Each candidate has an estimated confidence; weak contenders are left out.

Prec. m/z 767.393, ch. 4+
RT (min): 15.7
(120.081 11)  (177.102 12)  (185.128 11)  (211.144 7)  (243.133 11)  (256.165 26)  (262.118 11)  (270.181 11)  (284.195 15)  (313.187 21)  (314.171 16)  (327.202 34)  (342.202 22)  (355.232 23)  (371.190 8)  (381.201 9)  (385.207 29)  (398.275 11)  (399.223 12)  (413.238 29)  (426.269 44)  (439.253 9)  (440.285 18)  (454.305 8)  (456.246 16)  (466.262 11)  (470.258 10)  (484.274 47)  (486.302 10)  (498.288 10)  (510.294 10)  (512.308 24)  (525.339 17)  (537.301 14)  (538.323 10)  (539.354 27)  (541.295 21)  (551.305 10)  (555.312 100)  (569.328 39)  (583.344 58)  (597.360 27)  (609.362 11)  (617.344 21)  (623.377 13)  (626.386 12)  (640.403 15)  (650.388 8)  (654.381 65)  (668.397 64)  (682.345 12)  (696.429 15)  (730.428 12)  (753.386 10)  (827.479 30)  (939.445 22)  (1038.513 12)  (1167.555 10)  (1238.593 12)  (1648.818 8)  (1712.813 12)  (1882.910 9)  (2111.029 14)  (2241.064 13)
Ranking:
  GRPNTM(ox)NNYGVLLHELGLDEPLMTPLR - fairly high
Calculated mass: 3065.5427 Da; Explained intensity: 9%; Bonds covered: 7 of 26
Peak identities: 486.30 = y4; 617.34 = y5; 730.43 = y6; 827.48 = y7; 1648.82 = b15-CH4SO; 1712.81 = b15; 1882.91 = b17; 2111.03 = b19

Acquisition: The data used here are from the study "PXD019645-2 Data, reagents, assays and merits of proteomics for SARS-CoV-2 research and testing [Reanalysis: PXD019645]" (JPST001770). Cleaved with trypsin. Note that the instrument was Orbitrap Fusion Lumos.